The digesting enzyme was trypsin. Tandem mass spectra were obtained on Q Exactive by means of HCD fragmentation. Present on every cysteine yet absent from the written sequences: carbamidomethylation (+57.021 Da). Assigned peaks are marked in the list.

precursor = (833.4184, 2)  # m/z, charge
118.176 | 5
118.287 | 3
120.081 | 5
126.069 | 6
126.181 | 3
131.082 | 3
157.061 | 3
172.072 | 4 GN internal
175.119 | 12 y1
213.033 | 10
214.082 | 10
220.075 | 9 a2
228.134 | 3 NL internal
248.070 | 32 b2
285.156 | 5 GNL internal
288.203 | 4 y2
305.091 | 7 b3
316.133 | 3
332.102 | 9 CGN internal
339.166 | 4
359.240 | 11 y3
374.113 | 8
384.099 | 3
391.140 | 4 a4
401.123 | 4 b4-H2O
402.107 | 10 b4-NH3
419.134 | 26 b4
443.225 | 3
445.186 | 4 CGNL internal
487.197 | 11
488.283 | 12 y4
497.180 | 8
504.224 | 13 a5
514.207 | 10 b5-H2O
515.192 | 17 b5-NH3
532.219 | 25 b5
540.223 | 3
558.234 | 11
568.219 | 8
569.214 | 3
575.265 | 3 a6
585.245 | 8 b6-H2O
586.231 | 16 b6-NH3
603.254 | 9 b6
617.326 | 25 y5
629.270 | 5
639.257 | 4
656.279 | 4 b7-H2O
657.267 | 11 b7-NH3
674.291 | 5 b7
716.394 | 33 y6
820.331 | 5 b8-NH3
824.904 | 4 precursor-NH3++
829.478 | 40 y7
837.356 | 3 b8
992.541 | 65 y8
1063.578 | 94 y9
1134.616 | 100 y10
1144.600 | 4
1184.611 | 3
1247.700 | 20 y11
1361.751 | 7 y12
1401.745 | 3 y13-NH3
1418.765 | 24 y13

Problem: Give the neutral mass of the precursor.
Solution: 1664.822 Da, from (m/z − 1.00728) × 2.

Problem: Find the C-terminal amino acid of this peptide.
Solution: R, arginine.

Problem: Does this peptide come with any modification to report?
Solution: Nope.

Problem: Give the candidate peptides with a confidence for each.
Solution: SCGNLAAYLVEEALR
How sure: 99%

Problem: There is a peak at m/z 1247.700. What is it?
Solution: The peak at m/z 1247.700 comes from y11, that is, the last 11 residues (LAAYLVEEALR), charge 1+.

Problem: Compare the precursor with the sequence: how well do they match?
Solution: theoretical_mz=833.4169; error=+1.8 ppm.

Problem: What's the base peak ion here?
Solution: That's y10 at m/z 1134.616, in other words the last 10 residues (AAYLVEEALR), charge 1+.

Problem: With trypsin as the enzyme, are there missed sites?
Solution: Zero.